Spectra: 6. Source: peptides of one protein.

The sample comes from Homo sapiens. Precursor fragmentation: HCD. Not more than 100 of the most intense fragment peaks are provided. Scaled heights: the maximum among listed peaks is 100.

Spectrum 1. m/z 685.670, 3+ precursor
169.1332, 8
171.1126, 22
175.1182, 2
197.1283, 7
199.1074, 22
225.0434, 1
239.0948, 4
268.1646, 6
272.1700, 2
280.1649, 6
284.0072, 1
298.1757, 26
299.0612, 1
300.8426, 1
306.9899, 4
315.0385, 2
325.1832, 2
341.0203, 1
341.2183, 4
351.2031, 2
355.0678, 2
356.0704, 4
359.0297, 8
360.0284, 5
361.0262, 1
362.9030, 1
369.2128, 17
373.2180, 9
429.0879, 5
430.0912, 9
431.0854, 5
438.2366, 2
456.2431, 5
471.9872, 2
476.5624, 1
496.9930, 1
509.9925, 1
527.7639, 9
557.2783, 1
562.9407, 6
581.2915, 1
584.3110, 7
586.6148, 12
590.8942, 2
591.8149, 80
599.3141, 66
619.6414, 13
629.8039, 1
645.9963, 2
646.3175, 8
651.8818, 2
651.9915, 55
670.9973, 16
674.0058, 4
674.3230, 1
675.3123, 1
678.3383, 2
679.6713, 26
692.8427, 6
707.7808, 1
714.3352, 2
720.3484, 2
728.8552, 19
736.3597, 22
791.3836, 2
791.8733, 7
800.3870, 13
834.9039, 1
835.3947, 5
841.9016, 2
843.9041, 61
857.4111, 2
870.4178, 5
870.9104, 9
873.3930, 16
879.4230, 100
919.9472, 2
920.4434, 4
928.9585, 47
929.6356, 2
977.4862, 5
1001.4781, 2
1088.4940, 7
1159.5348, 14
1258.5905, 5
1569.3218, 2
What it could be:
- TPVASQSSDKPSRDPETPR (90%)
Fragment assignments:
169.1332: PV-CO internal
171.1126: a2
175.1182: y1
197.1283: PV internal
199.1074: b2
268.1646: PVA internal
272.1700: y2
280.1649: b3-H2O
298.1757: b3
341.2183: a4
351.2031: b4-H2O
369.2128: b4
373.2180: y3
438.2366: b5-H2O
456.2431: b5
527.7639: y9 2+
586.6148: y16 3+
591.8149: y10 2+
599.3141: y5
619.6414: y17 3+
651.9915: y18 3+
679.6713: p-H2O 3+
692.8427: y12 2+
714.3352: y6
720.3484: b14-NH3 2+
728.8552: b14 2+
736.3597: y13 2+
791.3836: y14-H2O 2+
791.8733: y14-NH3 2+
800.3870: y14 2+
834.9039: y15-H2O 2+
835.3947: y15-NH3 2+
841.9016: b16 2+
843.9041: y15 2+
870.4178: y16-H2O 2+
870.9104: y16-NH3 2+
873.3930: b9
879.4230: y16 2+
919.9472: y17-H2O 2+
920.4434: y17-NH3 2+
928.9585: y17 2+
977.4862: y18 2+
1001.4781: b10

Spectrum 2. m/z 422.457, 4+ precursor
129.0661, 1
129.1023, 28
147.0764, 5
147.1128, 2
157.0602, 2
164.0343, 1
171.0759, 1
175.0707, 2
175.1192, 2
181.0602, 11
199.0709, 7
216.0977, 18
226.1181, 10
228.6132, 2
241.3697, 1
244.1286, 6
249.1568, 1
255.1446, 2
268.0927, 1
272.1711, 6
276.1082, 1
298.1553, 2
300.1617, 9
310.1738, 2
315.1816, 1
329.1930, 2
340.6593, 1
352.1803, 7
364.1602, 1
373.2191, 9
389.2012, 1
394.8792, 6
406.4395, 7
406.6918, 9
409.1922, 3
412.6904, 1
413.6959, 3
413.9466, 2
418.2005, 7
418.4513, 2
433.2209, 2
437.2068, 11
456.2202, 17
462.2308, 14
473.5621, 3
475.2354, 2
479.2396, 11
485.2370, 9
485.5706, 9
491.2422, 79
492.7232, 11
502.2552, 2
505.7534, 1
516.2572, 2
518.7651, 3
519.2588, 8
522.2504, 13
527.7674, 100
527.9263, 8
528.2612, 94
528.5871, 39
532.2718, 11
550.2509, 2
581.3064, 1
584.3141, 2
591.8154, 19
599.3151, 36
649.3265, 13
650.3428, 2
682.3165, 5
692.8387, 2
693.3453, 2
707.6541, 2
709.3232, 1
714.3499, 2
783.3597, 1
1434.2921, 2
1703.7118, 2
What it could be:
- SQSSDKPSRDPETPR (99%)
Fragment assignments:
147.0764: SS-CO internal
157.0602: SS-H2O internal
175.0707: SS internal
175.1192: y1
199.0709: b2-NH3
216.0977: b2
244.1286: DK internal
255.1446: y2-NH3
272.1711: y2
300.1617: y5 2+
352.1803: y9 3+
373.2191: y3
394.8792: y10 3+
409.1922: b8 2+
418.2005: p-NH3 4+
418.4513: p-NH3 4+ 13C
433.2209: y11 3+
456.2202: PSRD internal
462.2308: y12 3+
479.2396: y8 2+
485.2370: y4-NH3
491.2422: y13 3+
502.2552: y4
518.7651: y9-H2O 2+
519.2588: y9-NH3 2+
527.7674: y9 2+
581.3064: y5-H2O
591.8154: y10 2+
599.3151: y5
649.3265: y11 2+
682.3165: PSRDPE internal
692.8387: y12 2+
693.3453: y12 2+ 13C

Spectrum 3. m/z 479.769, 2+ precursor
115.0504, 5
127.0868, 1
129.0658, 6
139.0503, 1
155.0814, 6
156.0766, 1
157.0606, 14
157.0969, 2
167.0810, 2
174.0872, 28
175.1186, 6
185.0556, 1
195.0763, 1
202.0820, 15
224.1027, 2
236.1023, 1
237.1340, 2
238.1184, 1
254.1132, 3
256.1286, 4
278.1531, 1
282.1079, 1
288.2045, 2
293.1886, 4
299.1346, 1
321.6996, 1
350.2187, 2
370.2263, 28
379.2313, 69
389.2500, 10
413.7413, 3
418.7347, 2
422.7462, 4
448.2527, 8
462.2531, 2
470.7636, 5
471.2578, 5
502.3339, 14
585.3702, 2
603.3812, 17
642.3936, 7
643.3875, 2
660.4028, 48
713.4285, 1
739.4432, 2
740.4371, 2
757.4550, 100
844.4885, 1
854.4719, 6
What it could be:
- NSPGTLTLR (99%)
Fragment assignments:
127.0868: PG-CO internal
155.0814: PG internal
174.0872: a2
175.1186: y1
185.0556: b2-NH3
202.0820: b2
238.1184: PGT-H2O internal
256.1286: PGT internal
282.1079: b3-NH3
288.2045: y2
293.1886: y5-H2O 2+
299.1346: b3
321.6996: y6-H2O 2+
370.2263: y7-H2O 2+
379.2313: y7 2+
389.2500: y3
413.7413: y8-H2O 2+
422.7462: y8 2+
470.7636: p-H2O 2+
471.2578: p-NH3 2+
502.3339: y4
585.3702: y5-H2O
603.3812: y5
642.3936: y6-H2O
660.4028: y6
739.4432: y7-H2O
757.4550: y7
844.4885: y8

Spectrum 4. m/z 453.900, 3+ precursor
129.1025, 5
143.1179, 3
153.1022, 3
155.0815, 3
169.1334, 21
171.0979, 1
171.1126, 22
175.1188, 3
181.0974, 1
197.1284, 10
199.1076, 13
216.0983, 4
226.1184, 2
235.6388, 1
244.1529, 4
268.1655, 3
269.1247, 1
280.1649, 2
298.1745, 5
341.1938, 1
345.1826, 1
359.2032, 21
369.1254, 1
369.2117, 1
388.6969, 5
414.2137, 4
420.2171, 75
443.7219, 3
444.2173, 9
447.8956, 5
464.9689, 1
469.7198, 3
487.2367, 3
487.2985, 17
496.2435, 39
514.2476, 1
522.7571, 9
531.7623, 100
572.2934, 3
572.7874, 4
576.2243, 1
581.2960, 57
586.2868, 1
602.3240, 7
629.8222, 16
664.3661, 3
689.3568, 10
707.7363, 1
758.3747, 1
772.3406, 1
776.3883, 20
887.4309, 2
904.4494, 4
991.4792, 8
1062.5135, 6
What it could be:
- TPVASQSSDKPSR (99%)
Fragment assignments:
169.1334: PV-CO internal
171.0979: y3-H2O 2+
171.1126: a2
175.1188: y1
181.0974: b2-H2O
197.1284: PV internal
199.1076: b2
216.0983: SQ internal
235.6388: y4-NH3 2+
244.1529: y4 2+
268.1655: PVA internal
280.1649: b3-H2O
298.1745: b3
341.1938: y3-H2O
345.1826: y6 2+
359.2032: y3
369.2117: b4
388.6969: y7 2+
420.2171: y12 3+
443.7219: y8-H2O 2+
444.2173: y8-NH3 2+
447.8956: p-H2O 3+
487.2367: y9-H2O 2+
487.2985: y4
496.2435: y9 2+
522.7571: y10-H2O 2+
531.7623: y10 2+
572.2934: y11-H2O 2+
572.7874: y11-NH3 2+
581.2960: y11 2+
602.3240: y5
629.8222: y12 2+
689.3568: y6
776.3883: y7
904.4494: y8
991.4792: y9
1062.5135: y10

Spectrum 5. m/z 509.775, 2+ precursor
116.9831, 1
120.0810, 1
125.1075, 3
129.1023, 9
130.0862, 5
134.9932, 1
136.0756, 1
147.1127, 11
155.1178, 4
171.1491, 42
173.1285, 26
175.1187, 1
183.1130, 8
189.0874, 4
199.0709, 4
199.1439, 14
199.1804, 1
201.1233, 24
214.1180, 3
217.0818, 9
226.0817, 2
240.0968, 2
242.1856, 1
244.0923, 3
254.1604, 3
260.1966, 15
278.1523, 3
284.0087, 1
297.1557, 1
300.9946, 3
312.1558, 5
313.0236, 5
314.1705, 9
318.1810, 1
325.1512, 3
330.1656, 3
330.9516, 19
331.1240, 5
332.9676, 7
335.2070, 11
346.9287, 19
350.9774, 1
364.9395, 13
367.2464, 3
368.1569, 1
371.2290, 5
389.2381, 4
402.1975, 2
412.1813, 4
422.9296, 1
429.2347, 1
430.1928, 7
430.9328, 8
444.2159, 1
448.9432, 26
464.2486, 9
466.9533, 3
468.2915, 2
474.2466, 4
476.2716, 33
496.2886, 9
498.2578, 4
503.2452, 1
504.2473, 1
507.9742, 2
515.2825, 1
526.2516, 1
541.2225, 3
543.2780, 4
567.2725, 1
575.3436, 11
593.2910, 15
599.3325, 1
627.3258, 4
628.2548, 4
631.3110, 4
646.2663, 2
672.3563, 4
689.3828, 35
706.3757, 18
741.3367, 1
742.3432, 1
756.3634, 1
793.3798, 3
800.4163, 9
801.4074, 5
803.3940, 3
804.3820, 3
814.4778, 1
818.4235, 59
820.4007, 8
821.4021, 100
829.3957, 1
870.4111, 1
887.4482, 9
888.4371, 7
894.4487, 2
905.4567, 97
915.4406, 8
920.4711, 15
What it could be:
- LSENVSELK (99%)
Fragment assignments:
129.1023: y1-H2O
130.0862: y1-NH3
147.1127: y1
173.1285: a2
183.1130: b2-H2O
189.0874: SE-CO internal
199.0709: SE-H2O internal
201.1233: b2
214.1180: NV internal
217.0818: SE internal
226.0817: EN-H2O internal
242.1856: y2-H2O
244.0923: EN internal
260.1966: y2
312.1558: b3-H2O
330.1656: b3
331.1240: SEN internal
371.2290: y3-H2O
389.2381: y3
429.2347: VSEL internal
430.1928: SENV internal
476.2716: y4
515.2825: a5
526.2516: b5-NH3
543.2780: b5
575.3436: y5
672.3563: y6-NH3
689.3828: y6
741.3367: b7-H2O
800.4163: y7-H2O
818.4235: y7
887.4482: y8-H2O
888.4371: y8-NH3
905.4567: y8

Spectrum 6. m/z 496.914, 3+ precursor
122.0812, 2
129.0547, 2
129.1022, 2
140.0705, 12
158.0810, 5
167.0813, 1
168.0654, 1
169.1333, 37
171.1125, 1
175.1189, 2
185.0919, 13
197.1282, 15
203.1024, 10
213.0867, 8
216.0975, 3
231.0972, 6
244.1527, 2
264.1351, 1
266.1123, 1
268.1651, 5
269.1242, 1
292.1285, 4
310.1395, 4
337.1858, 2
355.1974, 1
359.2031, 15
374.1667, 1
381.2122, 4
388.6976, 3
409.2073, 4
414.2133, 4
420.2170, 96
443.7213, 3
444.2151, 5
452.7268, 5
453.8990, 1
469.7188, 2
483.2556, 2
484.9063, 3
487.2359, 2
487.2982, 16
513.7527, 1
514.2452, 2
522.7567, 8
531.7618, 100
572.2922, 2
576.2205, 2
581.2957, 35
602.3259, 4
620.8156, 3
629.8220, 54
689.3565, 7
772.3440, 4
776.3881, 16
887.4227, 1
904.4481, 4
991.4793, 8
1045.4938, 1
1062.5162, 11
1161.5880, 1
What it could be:
- ETPVASQSSDKPSR (99%)
Fragment assignments:
167.0813: PS-H2O internal
169.1333: PV-CO internal
171.1125: VA internal
175.1189: y1
185.0919: PS internal
197.1282: PV internal
203.1024: a2
213.0867: b2-H2O
216.0975: SQ internal
231.0972: b2
244.1527: y4 2+
268.1651: PVA internal
310.1395: b3-H2O
355.1974: PVAS internal
359.2031: y3
374.1667: ASQS internal
388.6976: y7 2+
409.2073: b4-H2O
420.2170: y12 3+
443.7213: y8-H2O 2+
444.2151: y8-NH3 2+
452.7268: y8 2+
453.8990: y13 3+
483.2556: PVASQ internal
487.2359: y9-H2O 2+
487.2982: y4
522.7567: y10-H2O 2+
531.7618: y10 2+
572.2922: y11-H2O 2+
581.2957: y11 2+
602.3259: y5
620.8156: y12-H2O 2+
629.8220: y12 2+
689.3565: y6
776.3881: y7
904.4481: y8
991.4793: y9
1045.4938: y10-NH3
1062.5162: y10
1161.5880: y11

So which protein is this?
Cell division cycle-associated protein 3 (CDCA3, Q99618).

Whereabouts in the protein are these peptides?
ETPVASQSSDKPSR (160-173), TPVASQSSDKPSR (161-173), TPVASQSSDKPSRDPETPR (161-179), SQSSDKPSRDPETPR (165-179), NSPGTLTLR (208-216), LSENVSELK (224-232).

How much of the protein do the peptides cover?
They cover 14% of the protein, 38 of its 268 residues.